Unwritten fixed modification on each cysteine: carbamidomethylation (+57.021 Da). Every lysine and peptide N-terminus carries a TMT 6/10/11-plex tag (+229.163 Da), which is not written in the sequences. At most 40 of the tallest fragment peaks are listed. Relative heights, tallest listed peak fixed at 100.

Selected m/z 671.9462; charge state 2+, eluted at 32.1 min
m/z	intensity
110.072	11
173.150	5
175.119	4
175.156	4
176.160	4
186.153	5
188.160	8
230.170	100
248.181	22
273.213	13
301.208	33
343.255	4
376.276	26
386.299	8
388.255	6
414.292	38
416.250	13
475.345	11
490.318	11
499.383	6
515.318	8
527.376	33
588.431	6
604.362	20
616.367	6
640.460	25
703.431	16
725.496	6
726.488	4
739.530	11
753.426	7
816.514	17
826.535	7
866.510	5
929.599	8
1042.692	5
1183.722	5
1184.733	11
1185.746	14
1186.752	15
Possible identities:
1) ALILVNNK | confident, 99%
Chemical formula: C56[13C]8H113N13[15N]2O15
Calculated mass: 1341.8750 Da
Mass error: +2.1 ppm
Intensity explained: 66%
Bond coverage: 7 of 7
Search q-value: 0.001
From protein: Decorin (DCN, P07585)
Position in protein: 109-116
Organism: Homo sapiens
Observed mass: 1341.878 Da
Peptide ends: one end was not made by the enzyme
Order not fixed by the main ion series: none
Fragment ions:
230.170: whole tag
273.213: a1
301.208: b1
376.276: y1
386.299: a2
414.292: b2
490.318: y2
499.383: a3
527.376: b3
604.362: y3
640.460: b4
703.431: y4
739.530: b5
816.514: y5
929.599: y6
1042.692: y7

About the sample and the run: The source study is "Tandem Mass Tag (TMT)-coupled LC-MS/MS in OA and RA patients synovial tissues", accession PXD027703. Sample origin: Homo sapiens. Conditions of this sample: run type: fraction series; material: synovial tissue; mixed groups: rheumatoid arthritis pools and osteoarthritis pools; extract: high pH reversed-phase peptide fraction. For digestion, trypsin was used. Spectra were recorded on Q Exactive using HCD fragmentation.